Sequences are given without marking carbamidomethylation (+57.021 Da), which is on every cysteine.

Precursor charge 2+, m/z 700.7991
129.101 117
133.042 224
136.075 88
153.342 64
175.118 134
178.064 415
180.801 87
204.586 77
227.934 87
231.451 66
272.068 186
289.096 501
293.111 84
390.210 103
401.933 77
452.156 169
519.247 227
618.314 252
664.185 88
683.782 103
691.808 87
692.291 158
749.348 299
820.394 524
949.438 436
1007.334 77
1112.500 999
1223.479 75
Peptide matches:
1) CQYEAMVETNR (99%)
Monoisotopic mass: 1399.5860 Da | Mass error: -1.7 ppm | Matched intensity: 76% | Neutral mass: 1399.584 Da | Order not fixed by the main ion series: C1-Q2, T9-N10
Matched peaks: y9 = 1112.500 | y7 = 820.394 | b2 = 289.096 | y8 = 949.438 | y6 = 749.348 | y5 = 618.314 | y4 = 519.247 | a1 = 133.042 | b2-NH3 = 272.068 | b3 = 452.156 | precursor-NH3++ = 692.291 | y1 = 175.118 | y3 = 390.210 | imm Y = 136.075 | YE internal = 293.111

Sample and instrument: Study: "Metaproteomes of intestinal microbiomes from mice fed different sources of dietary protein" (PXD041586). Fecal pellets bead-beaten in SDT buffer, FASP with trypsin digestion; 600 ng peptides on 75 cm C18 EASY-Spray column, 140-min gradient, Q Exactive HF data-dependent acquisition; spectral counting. Sample details: strain: C57BL/6J; material: feces; treatment: 20% casein protein diet. Proteolytic enzyme: trypsin. The fragmentation method was HCD, and the measurements were made on Q Exactive HF.